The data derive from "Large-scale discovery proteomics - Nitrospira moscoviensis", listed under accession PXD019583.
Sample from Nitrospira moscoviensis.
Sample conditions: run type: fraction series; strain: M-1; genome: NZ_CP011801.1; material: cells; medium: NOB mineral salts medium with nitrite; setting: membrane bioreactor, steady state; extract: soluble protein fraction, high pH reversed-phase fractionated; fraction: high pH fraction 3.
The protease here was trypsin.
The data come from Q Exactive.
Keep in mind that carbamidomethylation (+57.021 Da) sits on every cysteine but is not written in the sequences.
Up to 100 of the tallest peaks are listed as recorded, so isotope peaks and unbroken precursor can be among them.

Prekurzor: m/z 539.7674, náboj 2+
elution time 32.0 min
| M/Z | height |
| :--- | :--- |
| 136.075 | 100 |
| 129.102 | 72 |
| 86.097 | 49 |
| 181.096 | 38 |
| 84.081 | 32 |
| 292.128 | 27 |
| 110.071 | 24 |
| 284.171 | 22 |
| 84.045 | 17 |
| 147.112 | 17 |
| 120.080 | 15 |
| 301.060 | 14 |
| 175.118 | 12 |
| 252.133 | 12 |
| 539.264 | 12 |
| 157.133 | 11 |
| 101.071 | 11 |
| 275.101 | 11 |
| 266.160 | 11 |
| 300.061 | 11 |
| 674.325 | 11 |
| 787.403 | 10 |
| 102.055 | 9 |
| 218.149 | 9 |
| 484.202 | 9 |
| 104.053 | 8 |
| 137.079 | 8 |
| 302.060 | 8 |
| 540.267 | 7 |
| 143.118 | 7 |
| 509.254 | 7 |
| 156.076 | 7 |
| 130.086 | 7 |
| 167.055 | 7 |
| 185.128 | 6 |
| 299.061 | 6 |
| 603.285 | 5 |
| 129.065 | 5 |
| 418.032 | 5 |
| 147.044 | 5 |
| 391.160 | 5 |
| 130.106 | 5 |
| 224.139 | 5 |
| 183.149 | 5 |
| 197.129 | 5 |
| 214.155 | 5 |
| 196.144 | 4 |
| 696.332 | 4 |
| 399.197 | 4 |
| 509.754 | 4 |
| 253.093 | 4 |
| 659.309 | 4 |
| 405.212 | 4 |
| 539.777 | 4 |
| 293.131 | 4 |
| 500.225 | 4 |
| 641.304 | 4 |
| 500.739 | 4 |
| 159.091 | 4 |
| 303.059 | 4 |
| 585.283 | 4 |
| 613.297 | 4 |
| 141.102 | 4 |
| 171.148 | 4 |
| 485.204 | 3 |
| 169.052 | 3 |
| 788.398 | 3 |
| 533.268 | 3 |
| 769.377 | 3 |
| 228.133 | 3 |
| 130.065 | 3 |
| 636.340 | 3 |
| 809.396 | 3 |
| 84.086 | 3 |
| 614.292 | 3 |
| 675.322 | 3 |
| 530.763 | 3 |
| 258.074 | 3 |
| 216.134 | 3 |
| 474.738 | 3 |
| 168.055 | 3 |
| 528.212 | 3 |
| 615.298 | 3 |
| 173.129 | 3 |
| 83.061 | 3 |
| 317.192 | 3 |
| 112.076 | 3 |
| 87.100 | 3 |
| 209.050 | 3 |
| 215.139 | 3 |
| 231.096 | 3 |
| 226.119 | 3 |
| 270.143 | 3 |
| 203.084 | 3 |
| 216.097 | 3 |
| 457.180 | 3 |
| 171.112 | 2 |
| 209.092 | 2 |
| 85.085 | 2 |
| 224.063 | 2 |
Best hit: YQLAGFDHK (99%)
PTMs: none; Elemental formula: C50H71N13O14; Error: -3.8 ppm; Backbone bonds with an ion: 7 of 8; From protein: Uncharacterized protein (NITMOv2_2062, A0A0K2GCA3); Protein positions: 9-17; Species: Nitrospira moscoviensis; Neutral mass: 1077.520 Da; Order not shown by the fragments: Y1-Q2
Annotated peaks: {"84.05": "Q-NH3 immonium", "84.08": "K-NH3 immonium", "85.09": "K-NH3 immonium 13C", "86.10": "L/I immonium", "87.10": "L/I immonium 13C", "101.07": "Q immonium", "110.07": "H immonium", "120.08": "F immonium", "129.10": "y1-H2O", "130.09": "y1-NH3", "130.11": "y1-H2O 13C", "136.08": "Y immonium", "137.08": "Y immonium 13C", "147.11": "y1", "266.16": "y2-H2O", "275.10": "b2-NH3", "284.17": "y2", "292.13": "b2", "293.13": "b2 13C", "391.16": "int. AGFD", "399.20": "y3", "405.21": "b3", "457.18": "int. GFDH", "530.76": "precursor-H2O++", "533.27": "b5", "603.29": "y5", "674.33": "y6", "787.40": "y7"}